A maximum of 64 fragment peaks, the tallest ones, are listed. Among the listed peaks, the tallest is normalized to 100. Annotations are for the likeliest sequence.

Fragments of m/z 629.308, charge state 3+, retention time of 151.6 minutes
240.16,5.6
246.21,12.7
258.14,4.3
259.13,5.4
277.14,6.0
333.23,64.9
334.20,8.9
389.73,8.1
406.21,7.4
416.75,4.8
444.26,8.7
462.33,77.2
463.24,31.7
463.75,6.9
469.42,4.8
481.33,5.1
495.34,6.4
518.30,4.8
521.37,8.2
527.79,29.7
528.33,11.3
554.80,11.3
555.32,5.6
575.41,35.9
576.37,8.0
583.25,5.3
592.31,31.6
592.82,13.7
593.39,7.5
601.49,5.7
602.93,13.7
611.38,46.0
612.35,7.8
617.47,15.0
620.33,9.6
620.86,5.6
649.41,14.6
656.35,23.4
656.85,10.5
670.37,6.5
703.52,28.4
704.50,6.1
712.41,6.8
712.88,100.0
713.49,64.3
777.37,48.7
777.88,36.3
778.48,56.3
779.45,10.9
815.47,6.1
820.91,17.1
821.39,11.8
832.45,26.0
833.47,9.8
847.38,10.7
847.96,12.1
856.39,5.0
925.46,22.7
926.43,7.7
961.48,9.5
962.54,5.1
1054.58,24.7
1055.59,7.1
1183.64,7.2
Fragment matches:
  246.21 y2
  333.23 y3
  462.33 y4
  575.41 y5
  703.52 y6
  832.45 y7
  416.75 y7^2
  961.48 y8
  481.33 y8^2
  554.80 y9^2
  521.37 b2
  649.41 b3
  778.48 b4
  389.73 b4^2
  925.46 b5
  1054.58 b6
  527.79 b6^2
  1183.64 b7
  592.31 b7^2
  656.35 b8^2
  712.88 b9^2
  777.37 b10^2
  820.91 b11^2
  856.39 b12^2
  444.26 y4-18
  815.47 y7-17
  847.38 b12-18^2
  463.24 y4 13C
  576.37 y5 13C
  704.50 y6 13C
  779.45 b4 13C
  833.47 y7 13C
  926.43 b5 13C
  962.54 y8 13C
  1055.59 b6 13C
First choice: (tmtpro)-SEQEFQ(deam)EQLESAR
Posterior probability: 99%
Alternatives: none close
Modified residues: a TMTpro tag on the N-terminus and deamidation on Q6
Neutral mass: 1884.902 Da
Order not fixed by the main ion series: S1-E2

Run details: Sample origin: Homo sapiens. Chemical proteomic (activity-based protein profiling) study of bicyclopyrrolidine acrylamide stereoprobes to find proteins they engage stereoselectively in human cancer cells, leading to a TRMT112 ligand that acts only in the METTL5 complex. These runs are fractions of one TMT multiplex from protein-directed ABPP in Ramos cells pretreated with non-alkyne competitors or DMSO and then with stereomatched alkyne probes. Sample conditions: strain: Ramos; material: cells; extract: streptavidin enrichment of probe-labelled proteins (protein-directed ABPP); method: TMT multiplex, MS3, Orbitrap; multiplexed conditions: DMSO or competitors FWG-1A, FWG-1B, FWG-2A, FWG-2B (50 µM, 3 h) followed by alkyne probes FWG-3A, FWG-3B, FWG-4A, FWG-4B (10 µM, 1 h); fraction: 02. The protein sample was treated with trypsin for digestion. Acquired with CID fragmentation. Fragment masses are of low resolution, good to about 0.5 m/z.